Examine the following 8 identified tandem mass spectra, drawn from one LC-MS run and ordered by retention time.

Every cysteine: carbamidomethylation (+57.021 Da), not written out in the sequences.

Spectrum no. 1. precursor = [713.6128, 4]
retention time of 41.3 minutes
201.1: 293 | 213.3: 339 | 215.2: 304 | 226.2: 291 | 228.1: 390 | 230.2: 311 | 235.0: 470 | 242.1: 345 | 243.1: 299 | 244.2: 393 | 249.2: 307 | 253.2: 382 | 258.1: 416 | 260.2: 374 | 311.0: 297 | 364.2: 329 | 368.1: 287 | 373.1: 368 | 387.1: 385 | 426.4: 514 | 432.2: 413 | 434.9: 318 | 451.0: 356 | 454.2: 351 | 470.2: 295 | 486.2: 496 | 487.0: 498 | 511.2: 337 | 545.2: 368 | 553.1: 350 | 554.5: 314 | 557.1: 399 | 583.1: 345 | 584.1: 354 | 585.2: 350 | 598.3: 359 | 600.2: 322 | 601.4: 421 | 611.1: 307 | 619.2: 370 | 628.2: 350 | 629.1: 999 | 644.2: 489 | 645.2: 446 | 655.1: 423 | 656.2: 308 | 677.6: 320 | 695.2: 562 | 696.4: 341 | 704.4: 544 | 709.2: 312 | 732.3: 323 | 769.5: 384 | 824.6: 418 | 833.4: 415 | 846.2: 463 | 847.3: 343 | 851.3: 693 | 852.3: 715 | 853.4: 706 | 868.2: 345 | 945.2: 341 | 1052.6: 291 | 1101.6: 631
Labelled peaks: y5 = 619.2 | y6 +L = 732.3 | y7 +N = 846.2 | y20^2 = 1101.6 | b2 +KI = 242.1 | b12^3 = 470.2 | b13^2 +E = 769.5 | b14^2 +Q = 833.4 | a9 = 1052.6 | precursor-H2O^4 = 709.2
Leading candidate: KINFFDTTLRDGEQSPGVNLNTQEK - firm, 99%
Matched intensity: 15%; Species: Bacillus subtilis

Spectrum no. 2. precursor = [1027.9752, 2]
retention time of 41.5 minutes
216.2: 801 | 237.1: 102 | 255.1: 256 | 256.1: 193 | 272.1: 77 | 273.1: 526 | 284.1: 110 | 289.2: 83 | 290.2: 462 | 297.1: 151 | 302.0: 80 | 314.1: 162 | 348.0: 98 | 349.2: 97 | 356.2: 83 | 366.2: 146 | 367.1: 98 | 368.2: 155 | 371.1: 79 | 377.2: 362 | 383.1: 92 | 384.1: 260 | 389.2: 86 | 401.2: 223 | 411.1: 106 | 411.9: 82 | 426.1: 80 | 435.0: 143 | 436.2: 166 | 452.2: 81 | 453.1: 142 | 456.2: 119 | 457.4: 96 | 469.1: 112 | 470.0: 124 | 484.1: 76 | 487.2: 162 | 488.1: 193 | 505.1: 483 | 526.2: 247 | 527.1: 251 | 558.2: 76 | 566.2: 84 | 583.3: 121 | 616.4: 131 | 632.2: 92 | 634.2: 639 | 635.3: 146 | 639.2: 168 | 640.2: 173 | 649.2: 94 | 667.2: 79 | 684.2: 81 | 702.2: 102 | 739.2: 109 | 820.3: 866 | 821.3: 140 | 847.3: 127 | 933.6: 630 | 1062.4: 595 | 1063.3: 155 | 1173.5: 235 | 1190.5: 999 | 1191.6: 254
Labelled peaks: y2 +DR = 290.2 | y3 +S = 377.2 | y4 +Q = 505.1 | y5 +E = 634.2 | y6 +W = 820.3 | y7 +L = 933.6 | y8 +E = 1062.4 | y9 +Q = 1190.5 | b2 +SQ = 216.2 | b3 +G = 273.1 | b4 +Q = 401.2 | b5 +S = 488.1 | b7 +LT = 702.2 | y2-H2O = 272.1 | y4-H2O = 487.2 | y9-NH3 = 1173.5 | b3-H2O = 255.1 | b4-H2O = 383.1 | b4-NH3 = 384.1 | b6-H2O = 583.3 | b7-H2O = 684.2 | b8-H2O = 847.3 | y5 M+1 = 635.3 | y6 M+1 = 821.3 | y8 M+1 = 1063.3 | y9 M+1 = 1191.6
Leading candidate: SQGQSLTYQELWEQSDR - firm, 99%
Matched intensity: 66%; Species: Bacillus subtilis

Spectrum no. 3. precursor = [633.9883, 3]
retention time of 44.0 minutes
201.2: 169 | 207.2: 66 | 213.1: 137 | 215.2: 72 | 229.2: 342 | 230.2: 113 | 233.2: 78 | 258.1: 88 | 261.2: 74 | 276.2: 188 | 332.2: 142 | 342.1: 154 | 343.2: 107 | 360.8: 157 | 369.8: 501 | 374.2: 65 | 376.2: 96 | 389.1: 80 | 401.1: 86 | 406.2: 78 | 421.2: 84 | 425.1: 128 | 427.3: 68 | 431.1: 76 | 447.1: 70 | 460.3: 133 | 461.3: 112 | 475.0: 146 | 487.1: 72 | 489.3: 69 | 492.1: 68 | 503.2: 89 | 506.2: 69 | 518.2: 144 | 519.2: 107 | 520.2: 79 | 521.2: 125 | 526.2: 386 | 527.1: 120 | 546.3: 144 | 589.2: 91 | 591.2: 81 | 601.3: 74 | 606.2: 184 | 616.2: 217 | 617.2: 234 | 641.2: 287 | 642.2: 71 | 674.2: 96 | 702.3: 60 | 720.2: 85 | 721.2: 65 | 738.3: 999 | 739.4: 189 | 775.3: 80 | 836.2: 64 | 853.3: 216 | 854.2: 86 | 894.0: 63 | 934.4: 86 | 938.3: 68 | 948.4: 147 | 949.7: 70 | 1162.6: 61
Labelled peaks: y3 +SYR = 425.1 | y3^2 = 213.1 | y4 +T = 526.2 | y5 +D = 641.2 | y6 +P = 738.3 | y6^2 = 369.8 | y7 +D = 853.3 | y7^2 = 427.3 | y15^2 = 894.0 | b2 +ID = 229.2 | b3 +L = 342.1 | b4 +F = 489.3 | b5 +K = 617.2 | b8 +PAY = 948.4 | b8^2 = 475.0 | b10 +VD = 1162.6 | y6-H2O = 720.2 | y4 M+1 = 527.1 | y6 M+1 = 739.4 | y7 M+1 = 854.2
Leading candidate: IDLFKPAYVDPDTSYR - firm, 99%
Matched intensity: 50%; Species: Bacillus subtilis

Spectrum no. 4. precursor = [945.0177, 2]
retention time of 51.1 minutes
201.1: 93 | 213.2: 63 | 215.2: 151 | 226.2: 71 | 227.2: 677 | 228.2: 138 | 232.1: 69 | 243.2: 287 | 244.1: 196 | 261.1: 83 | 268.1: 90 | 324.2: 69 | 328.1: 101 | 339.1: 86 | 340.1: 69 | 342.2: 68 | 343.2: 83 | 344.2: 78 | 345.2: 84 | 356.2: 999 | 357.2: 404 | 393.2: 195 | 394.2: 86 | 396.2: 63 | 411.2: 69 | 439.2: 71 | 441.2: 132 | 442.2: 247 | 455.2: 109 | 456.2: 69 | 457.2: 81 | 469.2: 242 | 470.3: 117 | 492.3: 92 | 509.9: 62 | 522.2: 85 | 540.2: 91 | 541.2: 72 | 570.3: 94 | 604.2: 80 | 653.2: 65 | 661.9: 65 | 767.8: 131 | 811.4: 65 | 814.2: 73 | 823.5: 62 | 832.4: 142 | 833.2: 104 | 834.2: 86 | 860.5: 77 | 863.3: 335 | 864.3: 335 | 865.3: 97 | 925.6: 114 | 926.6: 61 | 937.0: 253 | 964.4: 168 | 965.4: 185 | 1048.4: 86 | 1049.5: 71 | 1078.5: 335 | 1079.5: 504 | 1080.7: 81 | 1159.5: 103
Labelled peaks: y3 +AFR = 393.2 | y4 +E = 522.2 | y7 +PML = 863.3 | y8 +T = 964.4 | y9 +N = 1078.5 | b2 +IL = 227.2 | b3 +E = 356.2 | b4 +I = 469.2 | b7 +VDK = 811.4 | b8 +N = 925.6 | a3 = 328.1 | a4 = 441.2 | a5 or y9^2 = 540.2 | b8 M+1 = 926.6
Leading candidate: ILEIVDKNTPMLEAFR - firm, 99%
Matched intensity: 37%; Species: Bacillus subtilis

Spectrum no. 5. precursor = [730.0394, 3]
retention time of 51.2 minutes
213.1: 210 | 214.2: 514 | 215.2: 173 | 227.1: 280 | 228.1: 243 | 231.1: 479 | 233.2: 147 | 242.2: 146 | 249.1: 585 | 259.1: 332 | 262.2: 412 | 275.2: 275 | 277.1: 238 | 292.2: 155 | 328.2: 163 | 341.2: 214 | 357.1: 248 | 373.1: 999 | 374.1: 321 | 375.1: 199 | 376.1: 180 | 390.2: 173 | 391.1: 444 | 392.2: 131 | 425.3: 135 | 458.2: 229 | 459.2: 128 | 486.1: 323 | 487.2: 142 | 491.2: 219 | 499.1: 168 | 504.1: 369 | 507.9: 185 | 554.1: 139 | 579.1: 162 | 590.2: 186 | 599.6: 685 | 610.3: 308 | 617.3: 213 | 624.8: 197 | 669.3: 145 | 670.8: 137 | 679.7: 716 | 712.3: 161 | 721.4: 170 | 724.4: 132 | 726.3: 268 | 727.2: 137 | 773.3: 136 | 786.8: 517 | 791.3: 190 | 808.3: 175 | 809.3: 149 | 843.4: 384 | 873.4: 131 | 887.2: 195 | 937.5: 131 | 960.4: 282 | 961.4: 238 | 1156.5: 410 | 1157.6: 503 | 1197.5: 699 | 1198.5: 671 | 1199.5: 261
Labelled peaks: y2 +DK = 262.2 | y3 +Y = 425.3 | y3^2 = 213.1 | y5 +PF = 669.3 | y6 +G = 726.3 | y7 +F = 873.4 | y8 +S = 960.4 | y10 +PV = 1156.5 | y10^2 = 579.1 | y15^2 = 887.2 | b2 +QI = 242.2 | b7 = 791.3 | y4-H2O = 554.1 | b6-H2O = 610.3 | b7-H2O = 773.3 | b9-H2O^2 = 507.9 | a2 = 214.2 | precursor-H2O^3 = 724.4 | y6 M+1 = 727.2
Leading candidate: QISSPDYKLPVSFGPFYDK - firm, 99%
Matched intensity: 24%; Species: Bacillus subtilis

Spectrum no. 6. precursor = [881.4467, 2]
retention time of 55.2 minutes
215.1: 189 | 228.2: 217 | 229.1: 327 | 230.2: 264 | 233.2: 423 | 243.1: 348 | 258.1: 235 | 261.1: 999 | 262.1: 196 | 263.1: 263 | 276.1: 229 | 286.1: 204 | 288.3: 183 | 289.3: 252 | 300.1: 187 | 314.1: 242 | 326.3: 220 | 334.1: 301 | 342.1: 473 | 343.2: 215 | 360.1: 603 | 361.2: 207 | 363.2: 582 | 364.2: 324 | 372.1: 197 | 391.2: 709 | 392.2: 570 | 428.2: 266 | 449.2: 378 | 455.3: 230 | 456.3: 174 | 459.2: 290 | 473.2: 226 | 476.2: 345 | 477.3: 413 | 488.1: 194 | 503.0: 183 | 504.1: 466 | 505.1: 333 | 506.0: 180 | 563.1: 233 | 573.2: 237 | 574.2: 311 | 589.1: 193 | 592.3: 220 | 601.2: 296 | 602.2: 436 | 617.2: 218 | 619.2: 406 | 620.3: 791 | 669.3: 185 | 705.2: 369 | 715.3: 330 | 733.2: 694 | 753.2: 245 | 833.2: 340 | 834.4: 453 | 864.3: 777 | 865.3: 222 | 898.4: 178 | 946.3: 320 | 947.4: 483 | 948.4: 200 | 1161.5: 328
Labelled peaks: y2 +EK = 276.1 | y4 +NL = 503.0 | y5 +N = 617.2 | y7 +SE = 833.2 | y8 +L = 946.3 | b2 +EM = 261.1 | b3 +V = 360.1 | b4 +I = 473.2 | b5 +E = 602.2 | y2-H2O = 258.1 | y3-NH3 = 372.1 | b2-H2O = 243.1 | b3-H2O = 342.1 | b4-H2O = 455.3 | a2 = 233.2 | b3 M+1 = 361.2
Leading candidate: EMVIETLLSENNLEK - good, 90%
Matched intensity: 27%; Species: Bacillus subtilis

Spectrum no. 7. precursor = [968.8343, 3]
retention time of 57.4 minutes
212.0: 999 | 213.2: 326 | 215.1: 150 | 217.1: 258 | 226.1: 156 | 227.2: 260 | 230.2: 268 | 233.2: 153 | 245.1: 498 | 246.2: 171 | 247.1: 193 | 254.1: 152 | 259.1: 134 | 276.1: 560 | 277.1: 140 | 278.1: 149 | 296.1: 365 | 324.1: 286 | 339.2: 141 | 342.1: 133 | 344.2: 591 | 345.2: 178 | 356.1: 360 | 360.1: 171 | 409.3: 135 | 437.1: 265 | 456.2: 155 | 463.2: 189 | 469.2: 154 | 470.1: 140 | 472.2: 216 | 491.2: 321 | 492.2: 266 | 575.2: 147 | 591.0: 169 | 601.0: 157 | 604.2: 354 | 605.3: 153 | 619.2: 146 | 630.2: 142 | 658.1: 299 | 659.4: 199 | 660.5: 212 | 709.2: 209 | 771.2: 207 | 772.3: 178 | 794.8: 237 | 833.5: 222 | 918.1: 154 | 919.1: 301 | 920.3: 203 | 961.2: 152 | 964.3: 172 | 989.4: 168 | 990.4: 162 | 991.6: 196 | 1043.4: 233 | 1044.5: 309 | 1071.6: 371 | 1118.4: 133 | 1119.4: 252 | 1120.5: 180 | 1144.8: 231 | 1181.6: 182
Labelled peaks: y3 +HCR = 472.2 | y5 +GE = 658.1 | y6 +I = 771.2 | y8 +AF = 989.4 | y9 +E = 1118.4 | b2 +M(ox)K = 276.1 | b5 +PFV = 619.2 | b2-NH3 = 259.1 | b3-NH3 = 356.1
Leading candidate: M(ox)KPFVFITKPIPEEIEAFIGEHCR - good, 90%
Matched intensity: 15%; Species: Bacillus subtilis

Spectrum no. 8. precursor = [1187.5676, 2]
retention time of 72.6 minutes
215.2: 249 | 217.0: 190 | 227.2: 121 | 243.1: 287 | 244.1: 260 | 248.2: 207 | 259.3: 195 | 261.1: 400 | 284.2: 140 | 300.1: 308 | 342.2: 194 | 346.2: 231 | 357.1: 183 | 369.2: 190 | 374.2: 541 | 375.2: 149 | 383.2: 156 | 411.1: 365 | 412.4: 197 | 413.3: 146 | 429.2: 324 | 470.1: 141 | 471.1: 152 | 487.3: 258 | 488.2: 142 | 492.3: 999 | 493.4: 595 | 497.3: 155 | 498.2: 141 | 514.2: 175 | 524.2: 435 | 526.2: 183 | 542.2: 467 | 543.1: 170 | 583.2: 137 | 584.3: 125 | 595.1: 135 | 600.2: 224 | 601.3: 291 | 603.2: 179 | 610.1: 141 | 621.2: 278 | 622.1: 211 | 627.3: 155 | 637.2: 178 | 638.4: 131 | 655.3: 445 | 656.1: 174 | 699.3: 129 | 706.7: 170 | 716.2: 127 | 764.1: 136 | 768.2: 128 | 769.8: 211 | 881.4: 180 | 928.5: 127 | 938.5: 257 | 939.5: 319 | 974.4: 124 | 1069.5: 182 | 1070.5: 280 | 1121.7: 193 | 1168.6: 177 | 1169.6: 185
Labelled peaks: y2 +TK = 248.2 | y4 +PF = 492.3 | y5 +E = 621.2 | y7 +FI = 881.4 | y8 +G = 938.5 | y9 +M = 1069.5 | y10 +V = 1168.6 | b7 = 716.2 | b4-H2O = 369.2 | b6-H2O = 627.3 | b9-H2O = 928.5
Leading candidate: GISEEEATEM(ox)IVMGFIEPFTK - good, 90%
Matched intensity: 19%; Species: Bacillus subtilis

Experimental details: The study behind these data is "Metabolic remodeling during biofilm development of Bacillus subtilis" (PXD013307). This sample is of Bacillus subtilis subsp. subtilis NCIB 3610 = ATCC 6051 = DSM 10 origin. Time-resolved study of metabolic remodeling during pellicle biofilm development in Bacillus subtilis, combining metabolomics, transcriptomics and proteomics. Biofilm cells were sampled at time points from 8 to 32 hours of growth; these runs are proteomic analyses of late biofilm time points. Recorded for this sample: strain: NCIB 3610; material: pellicle biofilm cells; time: 28 h. Digestion of the proteins employed trypsin. The peptide ions were fragmented by HCD. The fragment scans are low resolution (about ±0.5 m/z).